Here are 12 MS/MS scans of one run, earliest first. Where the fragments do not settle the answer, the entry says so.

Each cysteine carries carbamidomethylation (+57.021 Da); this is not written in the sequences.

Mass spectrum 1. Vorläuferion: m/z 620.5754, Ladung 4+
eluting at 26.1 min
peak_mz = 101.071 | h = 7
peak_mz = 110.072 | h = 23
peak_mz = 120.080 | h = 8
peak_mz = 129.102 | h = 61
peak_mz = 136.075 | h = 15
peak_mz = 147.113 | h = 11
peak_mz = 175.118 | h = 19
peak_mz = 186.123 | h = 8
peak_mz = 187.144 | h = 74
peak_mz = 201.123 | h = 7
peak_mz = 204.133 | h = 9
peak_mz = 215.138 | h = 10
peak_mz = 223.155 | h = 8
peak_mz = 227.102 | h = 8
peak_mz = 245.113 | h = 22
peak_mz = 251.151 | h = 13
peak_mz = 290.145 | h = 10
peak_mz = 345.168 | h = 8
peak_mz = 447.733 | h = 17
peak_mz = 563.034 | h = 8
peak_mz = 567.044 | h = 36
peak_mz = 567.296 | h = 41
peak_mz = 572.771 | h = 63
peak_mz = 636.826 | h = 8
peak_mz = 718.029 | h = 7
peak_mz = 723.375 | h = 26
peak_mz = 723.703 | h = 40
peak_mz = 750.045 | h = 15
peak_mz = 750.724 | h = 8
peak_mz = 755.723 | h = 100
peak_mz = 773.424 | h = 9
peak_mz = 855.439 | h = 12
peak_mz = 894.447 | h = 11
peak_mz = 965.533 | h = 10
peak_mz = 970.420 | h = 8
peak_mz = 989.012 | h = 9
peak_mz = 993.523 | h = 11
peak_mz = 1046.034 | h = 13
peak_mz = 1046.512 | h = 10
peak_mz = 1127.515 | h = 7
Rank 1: TLPGMNRPIQVKPAASEGRGEDR
Estimated probability: 0.90
Next best: nothing close
Ions assigned: 175.118 y1+ | 290.145 y2+ | 345.168 y6++ | 572.771 y11++ | 636.826 y12++ | 855.439 y16++ | 723.375 y20+++ | 755.723 y21+++ | 567.044 y21++++ | 215.138 b2+ | 1127.515 y11-NH3+ | 993.523 b19-H2O++ | 187.144 a2+ | 101.071 imm Q | 567.296 y21++++ M+1 | 723.703 y20+++ M+1

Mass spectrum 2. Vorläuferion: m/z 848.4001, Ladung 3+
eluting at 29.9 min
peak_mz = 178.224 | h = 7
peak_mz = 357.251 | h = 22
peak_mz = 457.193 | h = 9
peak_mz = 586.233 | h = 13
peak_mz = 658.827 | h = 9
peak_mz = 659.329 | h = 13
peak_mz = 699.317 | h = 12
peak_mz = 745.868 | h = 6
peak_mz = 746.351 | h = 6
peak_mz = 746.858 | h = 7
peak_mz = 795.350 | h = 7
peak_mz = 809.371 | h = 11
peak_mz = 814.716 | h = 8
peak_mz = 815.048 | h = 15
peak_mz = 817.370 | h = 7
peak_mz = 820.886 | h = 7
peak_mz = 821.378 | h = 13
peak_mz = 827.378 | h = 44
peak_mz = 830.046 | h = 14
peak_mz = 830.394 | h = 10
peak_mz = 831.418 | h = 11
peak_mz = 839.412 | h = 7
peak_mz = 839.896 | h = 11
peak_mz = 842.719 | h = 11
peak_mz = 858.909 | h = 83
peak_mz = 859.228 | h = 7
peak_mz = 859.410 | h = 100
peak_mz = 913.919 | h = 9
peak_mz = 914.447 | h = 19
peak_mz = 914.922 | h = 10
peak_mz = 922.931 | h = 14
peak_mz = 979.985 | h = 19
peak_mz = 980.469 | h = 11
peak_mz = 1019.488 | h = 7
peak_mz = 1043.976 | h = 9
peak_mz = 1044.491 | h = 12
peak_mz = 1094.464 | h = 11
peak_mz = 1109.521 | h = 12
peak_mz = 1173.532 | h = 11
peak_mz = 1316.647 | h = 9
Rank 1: TPEEELQPESSPAETSACKDPLK
Estimated probability: 0.90
Next best: nothing close
Ions assigned: 357.251 y3+ | 1316.647 y12+ | 658.827 y12++ | 745.868 y14++ | 858.909 y16++ | 922.931 y17++ | 814.716 y22+++ | 457.193 b4+ | 586.233 b5+ | 699.317 b6+ | 827.378 b7+ | 809.371 b7-H2O+ | 842.719 prec-NH3+++ | 659.329 y12++ M+1 | 815.048 y22+++ M+1 | 859.410 y16++ M+1

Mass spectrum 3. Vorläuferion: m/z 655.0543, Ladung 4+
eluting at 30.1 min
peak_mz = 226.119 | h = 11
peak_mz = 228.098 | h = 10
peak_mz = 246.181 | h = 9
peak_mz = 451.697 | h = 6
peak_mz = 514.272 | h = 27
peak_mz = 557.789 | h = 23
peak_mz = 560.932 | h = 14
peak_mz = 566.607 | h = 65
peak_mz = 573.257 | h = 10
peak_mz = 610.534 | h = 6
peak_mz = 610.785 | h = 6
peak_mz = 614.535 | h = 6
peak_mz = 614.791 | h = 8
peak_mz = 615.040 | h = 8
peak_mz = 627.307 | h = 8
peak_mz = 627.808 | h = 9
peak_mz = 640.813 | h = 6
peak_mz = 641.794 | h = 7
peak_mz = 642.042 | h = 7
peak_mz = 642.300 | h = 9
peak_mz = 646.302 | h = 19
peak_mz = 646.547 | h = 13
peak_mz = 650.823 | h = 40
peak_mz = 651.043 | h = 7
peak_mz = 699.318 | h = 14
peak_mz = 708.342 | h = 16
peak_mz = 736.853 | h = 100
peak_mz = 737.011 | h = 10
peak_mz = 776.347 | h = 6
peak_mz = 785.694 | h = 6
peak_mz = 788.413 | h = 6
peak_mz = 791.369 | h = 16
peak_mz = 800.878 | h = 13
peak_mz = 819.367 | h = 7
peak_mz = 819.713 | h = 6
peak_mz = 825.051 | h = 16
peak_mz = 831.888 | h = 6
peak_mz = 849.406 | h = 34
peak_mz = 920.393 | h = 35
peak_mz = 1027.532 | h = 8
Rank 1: GSTYLHCTPQGDWSPAAPRCEVK
Estimated probability: 0.99
Next best: nothing close
Ions assigned: 246.181 y2+ | 788.413 y6+ | 1027.532 y9+ | 514.272 y9++ | 557.789 y10++ | 650.823 y11++ | 708.342 y12++ | 736.853 y13++ | 800.878 y14++ | 849.406 y15++ | 566.607 y15+++ | 699.318 y18+++ | 737.011 y19+++ | 791.369 y20+++ | 825.051 y21+++ | 920.393 b8+ | 573.257 b10++ | 228.098 b3-H2O+ | 451.697 b8-H2O++ | 226.119 int(PQ) | 642.300 int(PRCEV)

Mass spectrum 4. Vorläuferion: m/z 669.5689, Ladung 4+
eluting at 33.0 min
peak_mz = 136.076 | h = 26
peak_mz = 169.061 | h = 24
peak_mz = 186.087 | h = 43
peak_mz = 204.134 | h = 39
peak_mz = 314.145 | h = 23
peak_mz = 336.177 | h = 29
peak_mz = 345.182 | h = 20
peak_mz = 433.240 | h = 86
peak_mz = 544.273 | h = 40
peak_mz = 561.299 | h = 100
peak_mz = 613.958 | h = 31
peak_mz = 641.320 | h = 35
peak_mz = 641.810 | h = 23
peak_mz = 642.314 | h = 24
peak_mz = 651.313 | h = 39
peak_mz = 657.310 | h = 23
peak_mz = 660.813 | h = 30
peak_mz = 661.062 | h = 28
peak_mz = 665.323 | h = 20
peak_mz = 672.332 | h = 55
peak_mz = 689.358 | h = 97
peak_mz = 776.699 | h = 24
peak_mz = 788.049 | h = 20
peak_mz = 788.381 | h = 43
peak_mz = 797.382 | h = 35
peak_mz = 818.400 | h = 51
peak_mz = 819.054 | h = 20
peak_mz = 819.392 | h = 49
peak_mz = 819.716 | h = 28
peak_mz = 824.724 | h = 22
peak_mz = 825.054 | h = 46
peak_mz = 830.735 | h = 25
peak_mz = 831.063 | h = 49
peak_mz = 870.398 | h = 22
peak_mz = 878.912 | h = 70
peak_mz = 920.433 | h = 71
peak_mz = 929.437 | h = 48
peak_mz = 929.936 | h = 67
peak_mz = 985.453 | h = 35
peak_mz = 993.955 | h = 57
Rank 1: ANQSLEEAQKHIDEYTEQQTQGK
Estimated probability: 0.90
Next best: nothing close
Ions assigned: 204.134 y2+ | 433.240 y4+ | 561.299 y5+ | 689.358 y6+ | 345.182 y6++ | 818.400 y7+ | 788.049 y20+++ | 830.735 y21+++ | 186.087 b2+ | 314.145 b3+ | 797.382 b14++ | 878.912 b15++ | 929.437 b16++ | 993.955 b17++ | 544.273 y5-NH3+ | 672.332 y6-NH3+ | 336.177 y6-H2O++ | 169.061 b2-NH3+ | 788.381 b14-H2O++ | 870.398 b15-NH3++ | 920.433 b16-H2O++ | 136.076 imm Y | 831.063 y21+++ M+1 | 929.936 b16++ M+1

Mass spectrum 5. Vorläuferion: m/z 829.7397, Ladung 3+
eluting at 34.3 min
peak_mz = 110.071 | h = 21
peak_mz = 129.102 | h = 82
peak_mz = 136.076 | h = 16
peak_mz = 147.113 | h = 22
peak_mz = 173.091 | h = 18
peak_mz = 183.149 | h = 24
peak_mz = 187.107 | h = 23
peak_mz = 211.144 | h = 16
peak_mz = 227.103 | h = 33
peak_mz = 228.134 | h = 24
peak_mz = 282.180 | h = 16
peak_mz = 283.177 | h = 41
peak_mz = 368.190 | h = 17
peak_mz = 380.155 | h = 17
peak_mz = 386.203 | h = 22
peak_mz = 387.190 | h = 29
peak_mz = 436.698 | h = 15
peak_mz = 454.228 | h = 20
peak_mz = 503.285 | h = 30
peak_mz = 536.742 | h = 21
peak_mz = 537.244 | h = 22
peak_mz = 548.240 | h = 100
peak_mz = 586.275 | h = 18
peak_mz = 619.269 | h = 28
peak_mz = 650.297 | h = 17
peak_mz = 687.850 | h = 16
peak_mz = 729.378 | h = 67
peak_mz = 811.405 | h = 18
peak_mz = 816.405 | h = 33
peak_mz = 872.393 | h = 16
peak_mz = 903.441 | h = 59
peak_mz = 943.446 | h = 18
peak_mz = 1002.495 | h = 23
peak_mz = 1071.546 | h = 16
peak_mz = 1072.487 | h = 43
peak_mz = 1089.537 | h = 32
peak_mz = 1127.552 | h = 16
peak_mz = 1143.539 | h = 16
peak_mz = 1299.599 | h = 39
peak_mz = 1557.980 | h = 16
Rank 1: GGLPEERSCLAEVSVSSPEVQEK
Estimated probability: 0.90
Next best: nothing close
Ions assigned: 147.113 y1+ | 503.285 y4+ | 729.378 y6+ | 816.405 y7+ | 903.441 y8+ | 1002.495 y9+ | 1089.537 y10+ | 228.134 b3+ | 454.228 b5+ | 1299.599 b12+ | 650.297 b12++ | 129.102 y1-H2O+ | 386.203 y3-H2O+ | 387.190 y3-NH3+ | 1071.546 y10-H2O+

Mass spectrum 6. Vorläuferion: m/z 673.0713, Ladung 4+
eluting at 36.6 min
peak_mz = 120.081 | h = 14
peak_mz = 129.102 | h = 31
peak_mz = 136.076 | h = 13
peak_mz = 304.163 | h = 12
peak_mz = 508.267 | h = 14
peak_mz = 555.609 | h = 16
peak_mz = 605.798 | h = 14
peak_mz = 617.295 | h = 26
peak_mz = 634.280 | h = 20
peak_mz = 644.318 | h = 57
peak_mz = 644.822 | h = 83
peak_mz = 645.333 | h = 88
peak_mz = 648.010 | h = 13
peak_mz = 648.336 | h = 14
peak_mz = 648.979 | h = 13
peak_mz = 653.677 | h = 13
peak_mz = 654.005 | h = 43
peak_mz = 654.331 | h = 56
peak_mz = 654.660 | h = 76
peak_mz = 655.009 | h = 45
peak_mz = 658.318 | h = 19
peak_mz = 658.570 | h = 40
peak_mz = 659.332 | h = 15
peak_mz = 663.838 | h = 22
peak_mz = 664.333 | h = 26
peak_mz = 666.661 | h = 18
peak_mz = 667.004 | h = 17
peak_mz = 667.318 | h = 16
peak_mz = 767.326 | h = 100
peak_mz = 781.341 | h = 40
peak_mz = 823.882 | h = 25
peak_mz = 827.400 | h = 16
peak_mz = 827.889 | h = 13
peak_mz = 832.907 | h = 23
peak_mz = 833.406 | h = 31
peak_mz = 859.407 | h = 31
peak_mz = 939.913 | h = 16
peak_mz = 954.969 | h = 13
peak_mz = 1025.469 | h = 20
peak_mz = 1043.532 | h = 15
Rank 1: VKTGQIANCALPCHNPFFSQDER
Estimated probability: 0.90
Next best: nothing close
Ions assigned: 304.163 y2+ | 634.280 y5+ | 781.341 y6+ | 1025.469 y8+ | 767.326 y12++ | 823.882 y13++ | 859.407 y14++ | 1043.532 b10+ | 832.907 b15++ | 555.609 b15+++ | 954.969 b17++ | 120.081 imm F | 833.406 b15++ M+1

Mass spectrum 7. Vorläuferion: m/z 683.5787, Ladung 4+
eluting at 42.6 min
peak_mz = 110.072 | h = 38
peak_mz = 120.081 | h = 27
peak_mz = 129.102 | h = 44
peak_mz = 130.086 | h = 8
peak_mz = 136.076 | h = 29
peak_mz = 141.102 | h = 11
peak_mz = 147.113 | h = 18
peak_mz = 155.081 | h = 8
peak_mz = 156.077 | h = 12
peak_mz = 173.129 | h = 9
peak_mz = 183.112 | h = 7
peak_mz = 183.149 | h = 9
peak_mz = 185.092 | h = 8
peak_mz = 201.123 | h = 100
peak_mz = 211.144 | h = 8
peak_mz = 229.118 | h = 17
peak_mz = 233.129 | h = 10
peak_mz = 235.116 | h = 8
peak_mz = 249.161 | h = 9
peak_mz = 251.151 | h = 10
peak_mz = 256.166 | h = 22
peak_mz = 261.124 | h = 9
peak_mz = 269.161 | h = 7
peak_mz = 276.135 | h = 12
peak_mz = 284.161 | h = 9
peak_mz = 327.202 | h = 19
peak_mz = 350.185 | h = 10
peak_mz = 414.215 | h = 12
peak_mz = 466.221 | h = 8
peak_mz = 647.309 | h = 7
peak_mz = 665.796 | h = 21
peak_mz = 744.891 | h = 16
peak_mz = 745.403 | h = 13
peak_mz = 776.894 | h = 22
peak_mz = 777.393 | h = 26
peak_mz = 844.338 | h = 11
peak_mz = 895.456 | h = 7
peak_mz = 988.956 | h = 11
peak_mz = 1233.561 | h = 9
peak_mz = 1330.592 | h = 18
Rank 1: DIIYLHPSTTPYPGGFKCFTCEK
Estimated probability: 0.90
Next best: nothing close
Ions assigned: 147.113 y1+ | 844.338 y6+ | 1233.561 y10+ | 1330.592 y11+ | 665.796 y11++ | 988.956 y17++ | 229.118 b2+ | 129.102 y1-H2O+ | 130.086 y1-NH3+ | 201.123 a2+ | 155.081 int(PG) | 185.092 int(PS) | 233.129 int(PY-CO) | 251.151 int(LH) | 261.124 int(PY) | 414.215 int(YLH) | 110.072 imm H | 120.081 imm F | 136.076 imm Y

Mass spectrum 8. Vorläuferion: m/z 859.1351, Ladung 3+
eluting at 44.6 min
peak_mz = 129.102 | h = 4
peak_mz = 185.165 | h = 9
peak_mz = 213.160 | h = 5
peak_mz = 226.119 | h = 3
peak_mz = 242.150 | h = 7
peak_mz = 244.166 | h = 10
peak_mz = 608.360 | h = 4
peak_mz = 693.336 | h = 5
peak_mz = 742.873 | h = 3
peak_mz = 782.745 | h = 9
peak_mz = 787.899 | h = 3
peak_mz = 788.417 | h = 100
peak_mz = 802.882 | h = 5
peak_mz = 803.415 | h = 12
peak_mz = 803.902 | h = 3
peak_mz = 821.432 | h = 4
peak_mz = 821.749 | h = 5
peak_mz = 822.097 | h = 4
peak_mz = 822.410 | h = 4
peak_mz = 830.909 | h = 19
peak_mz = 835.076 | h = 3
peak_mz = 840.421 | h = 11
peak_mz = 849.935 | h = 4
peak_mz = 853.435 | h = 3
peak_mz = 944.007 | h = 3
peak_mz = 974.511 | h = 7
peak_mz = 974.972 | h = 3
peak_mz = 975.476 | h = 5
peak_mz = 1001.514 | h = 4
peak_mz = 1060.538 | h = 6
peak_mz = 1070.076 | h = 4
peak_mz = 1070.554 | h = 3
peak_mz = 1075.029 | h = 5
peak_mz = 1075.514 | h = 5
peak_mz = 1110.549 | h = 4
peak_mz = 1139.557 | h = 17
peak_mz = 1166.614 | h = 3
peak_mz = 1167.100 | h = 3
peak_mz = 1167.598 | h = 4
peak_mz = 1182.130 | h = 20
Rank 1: IVPQNHSLLENDLKNATSPFLPK
Estimated probability: 0.60
Next best: nothing close
Ions assigned: 244.166 y2+ | 974.511 y9+ | 608.360 y11++ | 944.007 y17++ | 1182.130 y21++ | 788.417 y21+++ | 213.160 b2+ | 1166.614 b21++ | 129.102 y1-H2O+ | 849.935 b15-NH3++ | 185.165 a2+

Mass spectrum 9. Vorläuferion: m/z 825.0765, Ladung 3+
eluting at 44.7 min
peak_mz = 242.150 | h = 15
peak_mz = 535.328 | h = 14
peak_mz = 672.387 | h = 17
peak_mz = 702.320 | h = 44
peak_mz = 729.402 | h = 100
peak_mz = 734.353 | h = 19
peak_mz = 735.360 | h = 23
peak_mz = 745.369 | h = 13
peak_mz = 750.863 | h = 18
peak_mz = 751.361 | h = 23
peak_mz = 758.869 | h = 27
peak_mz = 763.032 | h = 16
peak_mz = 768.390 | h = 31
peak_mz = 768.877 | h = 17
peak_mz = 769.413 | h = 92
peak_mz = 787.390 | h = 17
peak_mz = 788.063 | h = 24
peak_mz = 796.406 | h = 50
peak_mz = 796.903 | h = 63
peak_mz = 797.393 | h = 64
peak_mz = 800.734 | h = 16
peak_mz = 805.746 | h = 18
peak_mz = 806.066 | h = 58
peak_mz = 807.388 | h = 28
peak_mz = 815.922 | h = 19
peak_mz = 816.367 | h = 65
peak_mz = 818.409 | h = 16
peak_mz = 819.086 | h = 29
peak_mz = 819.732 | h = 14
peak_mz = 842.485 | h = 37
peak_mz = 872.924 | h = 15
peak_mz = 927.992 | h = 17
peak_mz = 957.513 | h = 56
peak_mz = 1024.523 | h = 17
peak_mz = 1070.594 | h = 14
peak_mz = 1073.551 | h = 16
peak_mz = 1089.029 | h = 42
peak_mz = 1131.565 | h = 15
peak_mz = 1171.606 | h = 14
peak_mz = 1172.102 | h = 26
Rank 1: MPDSRFPLEGASDLDIGANAQLR
Estimated probability: 0.90
Next best: nothing close
Ions assigned: 672.387 y6+ | 729.402 y7+ | 842.485 y8+ | 957.513 y9+ | 1070.594 y10+ | 1171.606 y22++ | 702.320 b13++ | 758.869 b14++ | 816.367 b15++ | 872.924 b16++ | 819.086 prec-H2O+++ | 242.150 int(IGA) | 1172.102 y22++ M+1

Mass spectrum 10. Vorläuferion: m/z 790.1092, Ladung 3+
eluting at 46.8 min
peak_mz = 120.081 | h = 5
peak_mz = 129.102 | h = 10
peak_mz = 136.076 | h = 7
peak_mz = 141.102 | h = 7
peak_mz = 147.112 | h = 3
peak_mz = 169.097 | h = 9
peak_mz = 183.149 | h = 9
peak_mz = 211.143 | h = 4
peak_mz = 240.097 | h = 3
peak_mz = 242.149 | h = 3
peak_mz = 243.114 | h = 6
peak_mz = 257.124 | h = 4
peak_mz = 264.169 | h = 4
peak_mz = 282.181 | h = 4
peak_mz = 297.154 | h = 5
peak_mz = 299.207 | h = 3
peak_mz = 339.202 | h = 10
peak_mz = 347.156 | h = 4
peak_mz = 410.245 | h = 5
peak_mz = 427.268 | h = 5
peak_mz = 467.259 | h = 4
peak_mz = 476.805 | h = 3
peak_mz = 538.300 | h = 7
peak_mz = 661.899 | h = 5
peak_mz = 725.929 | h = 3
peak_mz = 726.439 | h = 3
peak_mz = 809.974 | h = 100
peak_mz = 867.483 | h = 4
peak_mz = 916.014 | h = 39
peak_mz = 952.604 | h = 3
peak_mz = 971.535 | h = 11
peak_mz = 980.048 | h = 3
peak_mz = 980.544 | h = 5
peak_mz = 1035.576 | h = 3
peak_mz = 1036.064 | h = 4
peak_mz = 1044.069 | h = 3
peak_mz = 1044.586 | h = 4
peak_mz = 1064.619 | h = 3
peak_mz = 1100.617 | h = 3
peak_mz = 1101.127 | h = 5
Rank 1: APLQQPDPAQAAVEGGLLARLPR
Estimated probability: 0.90
Next best: nothing close
Ions assigned: 952.604 y9+ | 476.805 y9++ | 661.899 y13++ | 725.929 y14++ | 809.974 y16++ | 867.483 y17++ | 916.014 y18++ | 980.048 y19++ | 1044.069 y20++ | 1100.617 y21++ | 169.097 b2+ | 282.181 b3+ | 410.245 b4+ | 538.300 b5+ | 1064.619 y10-NH3+ | 971.535 y19-NH3++ | 264.169 b3-H2O+ | 141.102 a2+ | 183.149 int(PL-CO) | 211.143 int(PL) | 242.149 int(LQ) | 257.124 int(QQ) | 297.154 int(PAQ) | 339.202 int(PLQ) | 467.259 int(PLQQ) | 980.544 y19++ M+1 | 1101.127 y21++ M+1

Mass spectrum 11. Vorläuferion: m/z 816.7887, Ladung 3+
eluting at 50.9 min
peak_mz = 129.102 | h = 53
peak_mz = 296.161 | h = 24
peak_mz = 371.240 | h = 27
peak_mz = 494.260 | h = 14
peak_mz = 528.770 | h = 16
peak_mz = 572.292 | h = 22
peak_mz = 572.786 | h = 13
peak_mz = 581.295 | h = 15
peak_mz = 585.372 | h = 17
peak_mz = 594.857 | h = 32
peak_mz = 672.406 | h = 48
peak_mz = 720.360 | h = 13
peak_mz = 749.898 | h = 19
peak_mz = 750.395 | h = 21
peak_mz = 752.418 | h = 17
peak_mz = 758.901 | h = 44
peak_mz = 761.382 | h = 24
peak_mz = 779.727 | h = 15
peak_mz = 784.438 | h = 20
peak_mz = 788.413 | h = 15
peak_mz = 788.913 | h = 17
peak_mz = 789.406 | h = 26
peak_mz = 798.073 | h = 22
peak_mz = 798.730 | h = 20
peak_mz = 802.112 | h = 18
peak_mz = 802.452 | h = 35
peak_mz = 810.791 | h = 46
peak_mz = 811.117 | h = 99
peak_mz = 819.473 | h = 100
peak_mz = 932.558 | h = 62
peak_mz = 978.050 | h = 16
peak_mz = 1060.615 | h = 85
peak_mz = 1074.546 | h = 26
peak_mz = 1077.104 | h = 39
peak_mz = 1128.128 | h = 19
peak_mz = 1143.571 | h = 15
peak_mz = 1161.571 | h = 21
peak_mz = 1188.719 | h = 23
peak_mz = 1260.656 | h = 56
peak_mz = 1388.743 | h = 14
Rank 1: PPTPTPEGPTVSVKQLFSTLPVR
Estimated probability: 0.99
Next best: nothing close
Ions assigned: 371.240 y3+ | 585.372 y5+ | 672.406 y6+ | 819.473 y7+ | 932.558 y8+ | 1060.615 y9+ | 1188.719 y10+ | 594.857 y10++ | 978.050 y18++ | 1077.104 y20++ | 784.438 y22+++ | 296.161 b3+ | 494.260 b5+ | 720.360 b7+ | 1074.546 b11+ | 1161.571 b12+ | 1260.656 b13+ | 1388.743 b14+ | 758.901 b15++ | 802.452 y7-NH3+ | 1143.571 b12-H2O+ | 749.898 b15-H2O++ | 750.395 b15-NH3++ | 810.791 prec-H2O+++ | 811.117 prec-NH3+++ | 581.295 int(PEGPTV)

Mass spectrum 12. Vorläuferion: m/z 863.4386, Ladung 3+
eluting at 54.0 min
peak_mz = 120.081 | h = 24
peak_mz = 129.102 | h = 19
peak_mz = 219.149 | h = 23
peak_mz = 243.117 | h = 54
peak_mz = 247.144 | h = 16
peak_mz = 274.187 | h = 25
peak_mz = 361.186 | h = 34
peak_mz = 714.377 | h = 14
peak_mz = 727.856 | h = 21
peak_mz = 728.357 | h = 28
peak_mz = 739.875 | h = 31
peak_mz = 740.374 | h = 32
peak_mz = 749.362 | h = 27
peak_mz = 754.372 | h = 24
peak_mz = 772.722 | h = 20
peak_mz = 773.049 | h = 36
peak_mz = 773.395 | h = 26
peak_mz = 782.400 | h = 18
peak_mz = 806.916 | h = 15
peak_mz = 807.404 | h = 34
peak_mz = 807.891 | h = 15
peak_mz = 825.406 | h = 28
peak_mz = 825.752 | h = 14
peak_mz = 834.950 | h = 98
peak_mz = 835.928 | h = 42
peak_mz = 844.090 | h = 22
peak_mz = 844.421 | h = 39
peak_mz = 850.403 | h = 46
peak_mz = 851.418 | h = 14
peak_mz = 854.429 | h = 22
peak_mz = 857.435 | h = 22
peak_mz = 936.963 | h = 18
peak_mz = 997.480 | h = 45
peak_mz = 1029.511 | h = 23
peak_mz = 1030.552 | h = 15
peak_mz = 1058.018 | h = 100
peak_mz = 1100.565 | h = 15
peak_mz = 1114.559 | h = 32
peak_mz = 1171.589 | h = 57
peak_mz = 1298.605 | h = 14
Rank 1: FVNLGGQGARYLSDLFTTCVDVR
Estimated probability: 0.99
Next best: nothing close
Ions assigned: 274.187 y2+ | 749.362 y6+ | 850.403 y7+ | 997.480 y8+ | 936.963 y16++ | 1029.511 y18++ | 1058.018 y19++ | 1114.559 y20++ | 1171.589 y21++ | 247.144 b2+ | 361.186 b3+ | 773.395 b8+ | 844.421 b9+ | 739.875 b14++ | 1100.565 b20++ | 219.149 a2+ | 857.435 prec-H2O+++ | 120.081 imm F | 740.374 b14++ M+1

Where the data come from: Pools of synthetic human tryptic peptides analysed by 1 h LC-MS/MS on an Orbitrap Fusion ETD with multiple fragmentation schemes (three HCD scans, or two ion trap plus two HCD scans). Recorded for this sample: run type: standard. Fragmentation used: HCD. The sample consists of synthetic peptides.